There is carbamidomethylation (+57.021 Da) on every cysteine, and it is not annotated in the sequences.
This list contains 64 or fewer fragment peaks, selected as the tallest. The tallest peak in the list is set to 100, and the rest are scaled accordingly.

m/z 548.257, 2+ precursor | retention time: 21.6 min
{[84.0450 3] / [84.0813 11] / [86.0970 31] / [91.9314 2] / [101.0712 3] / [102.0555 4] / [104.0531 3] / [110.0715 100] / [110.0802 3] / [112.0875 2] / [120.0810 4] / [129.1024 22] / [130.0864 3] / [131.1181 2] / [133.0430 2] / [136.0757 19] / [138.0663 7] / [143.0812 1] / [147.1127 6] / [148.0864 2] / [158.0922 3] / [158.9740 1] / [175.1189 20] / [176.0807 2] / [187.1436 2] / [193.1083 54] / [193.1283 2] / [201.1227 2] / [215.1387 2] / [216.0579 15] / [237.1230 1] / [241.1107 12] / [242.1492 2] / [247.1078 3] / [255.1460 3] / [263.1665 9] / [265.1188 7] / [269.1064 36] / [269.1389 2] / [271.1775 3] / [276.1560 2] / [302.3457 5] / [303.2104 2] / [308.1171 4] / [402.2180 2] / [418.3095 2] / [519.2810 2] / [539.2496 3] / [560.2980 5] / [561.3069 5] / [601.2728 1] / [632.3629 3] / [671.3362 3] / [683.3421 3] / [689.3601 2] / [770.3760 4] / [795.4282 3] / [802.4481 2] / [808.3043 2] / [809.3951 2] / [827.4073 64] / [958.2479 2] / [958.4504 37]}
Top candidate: HMGSYTMIR (99%)
Intensity explained: 63%
Bond coverage: 6 of 8
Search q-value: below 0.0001
Source protein: 40S ribosomal protein S4 (QR46_0942, A0A132NYA8)
Species: Giardia duodenalis
Observed mass: 1094.499 Da
Order not shown by the fragments: Y5-M7
Fragment annotation:
{[84.0450 3] = unknown / [84.0813 11] = unknown / [86.0970 31] = immonium L/I / [91.9314 2] = unknown / [101.0712 3] = unknown / [102.0555 4] = unknown / [104.0531 3] = immonium M / [110.0715 100] = immonium H / [110.0802 3] = unknown / [112.0875 2] = immonium R-NH3 / [120.0810 4] = unknown / [129.1024 22] = unknown / [130.0864 3] = unknown / [131.1181 2] = unknown / [133.0430 2] = unknown / [136.0757 19] = immonium Y / [138.0663 7] = unknown / [143.0812 1] = unknown / [147.1127 6] = unknown / [148.0864 2] = unknown / [158.0922 3] = y1-NH3+ / [158.9740 1] = unknown / [175.1189 20] = y1+ / [176.0807 2] = unknown / [187.1436 2] = unknown / [193.1083 54] = unknown / [193.1283 2] = unknown / [201.1227 2] = unknown / [215.1387 2] = unknown / [216.0579 15] = unknown / [237.1230 1] = internal YT-CO / [241.1107 12] = a2+ / [242.1492 2] = unknown / [247.1078 3] = internal YT-H2O / [255.1460 3] = unknown / [263.1665 9] = unknown / [265.1188 7] = internal YT / [269.1064 36] = b2+ / [269.1389 2] = unknown / [271.1775 3] = y2-NH3+ / [276.1560 2] = unknown / [302.3457 5] = unknown / [303.2104 2] = unknown / [308.1171 4] = b3-H2O+ / [402.2180 2] = y3-NH3+ / [418.3095 2] = unknown / [519.2810 2] = unknown / [539.2496 3] = prec-H2O++ / [560.2980 5] = unknown / [561.3069 5] = unknown / [601.2728 1] = unknown / [632.3629 3] = unknown / [671.3362 3] = unknown / [683.3421 3] = y5+ / [689.3601 2] = unknown / [770.3760 4] = y6+ / [795.4282 3] = unknown / [802.4481 2] = unknown / [808.3043 2] = b7+ / [809.3951 2] = y7-H2O+ / [827.4073 64] = y7+ / [958.2479 2] = unknown / [958.4504 37] = y8+}

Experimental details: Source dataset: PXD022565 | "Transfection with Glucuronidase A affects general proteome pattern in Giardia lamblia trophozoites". Source organism: Giardia duodenalis assemblage B. Conditions of this sample: strain: WBC6; material: trophozoites; genotype: wild type (untransfected); medium: modified TYI-S-33. The protein sample was treated with trypsin for digestion. Instrument: Q Exactive HF (fragmentation by HCD).